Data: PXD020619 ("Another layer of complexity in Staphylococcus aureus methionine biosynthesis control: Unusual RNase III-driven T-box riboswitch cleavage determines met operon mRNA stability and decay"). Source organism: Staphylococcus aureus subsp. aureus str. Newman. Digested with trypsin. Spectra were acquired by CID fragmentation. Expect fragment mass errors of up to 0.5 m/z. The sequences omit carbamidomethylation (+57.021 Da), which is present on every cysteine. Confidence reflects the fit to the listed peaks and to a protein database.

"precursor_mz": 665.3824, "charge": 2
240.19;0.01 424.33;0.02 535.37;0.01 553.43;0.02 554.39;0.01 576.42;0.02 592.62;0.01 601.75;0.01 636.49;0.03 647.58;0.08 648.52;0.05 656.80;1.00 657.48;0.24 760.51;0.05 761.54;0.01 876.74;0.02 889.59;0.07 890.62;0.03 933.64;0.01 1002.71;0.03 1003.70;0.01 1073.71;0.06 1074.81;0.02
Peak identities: 576.42 = y5, 647.58 = y6 +A, 760.51 = y7 +I, 889.59 = y8 +E, 1002.71 = y9 +I, 1073.71 = y10 +A, 240.19 = b2-NH3, 424.33 = b4-NH3, 553.43 = b5-NH3, 656.80 = p-H2O 2+, 761.54 = y7 13C, 890.62 = y8 13C, 1003.70 = y9 13C, 1074.81 = y10 13C
Leading candidate: QKAIEIANAMLK (very strong)
Elemental formula: C58H104N16O17S | Calculated mass: 1328.7486 Da | Matched intensity: 78% | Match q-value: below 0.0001 | Protein: DUF2188 domain-containing protein (NWMN_2406, A0A0H3KIU5) | Location: 45-56 | Measured neutral mass: 1328.750 Da